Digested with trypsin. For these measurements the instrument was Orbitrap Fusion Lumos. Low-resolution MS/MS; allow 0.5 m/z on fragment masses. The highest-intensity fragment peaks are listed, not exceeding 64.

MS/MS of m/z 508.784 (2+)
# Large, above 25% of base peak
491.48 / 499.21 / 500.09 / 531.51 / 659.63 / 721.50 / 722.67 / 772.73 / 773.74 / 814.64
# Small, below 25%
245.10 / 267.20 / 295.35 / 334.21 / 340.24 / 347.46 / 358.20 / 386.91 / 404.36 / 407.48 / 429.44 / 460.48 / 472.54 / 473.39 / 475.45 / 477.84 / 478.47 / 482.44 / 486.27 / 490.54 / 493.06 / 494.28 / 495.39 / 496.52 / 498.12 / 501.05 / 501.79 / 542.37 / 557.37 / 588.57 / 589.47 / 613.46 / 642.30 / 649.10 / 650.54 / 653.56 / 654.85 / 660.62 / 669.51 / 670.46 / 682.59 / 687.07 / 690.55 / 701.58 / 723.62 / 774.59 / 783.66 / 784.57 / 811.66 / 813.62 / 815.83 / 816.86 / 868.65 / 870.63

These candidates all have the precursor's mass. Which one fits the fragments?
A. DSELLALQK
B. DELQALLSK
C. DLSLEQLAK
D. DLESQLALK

B - DELQALLSK.

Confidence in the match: firm, 99%
Peak assignments:
- y3 +LSK, 347.46
- y4 +L, 460.48
- y5 +A, 531.51
- y6 +Q, 659.63
- y7 +L, 772.73
- y7^2, 386.91
- b2 +DE, 245.10
- b3 +L, 358.20
- b4 +Q, 486.27
- b5 +A, 557.37
- b6 +L, 670.46
- b7 +L, 783.66
- b8 +S, 870.63
- b3-H2O, 340.24
- b6-NH3, 653.56
- precursor-H2O^2, 500.09
- y6+i, 660.62
- y7+i, 773.74
- b7+i, 784.57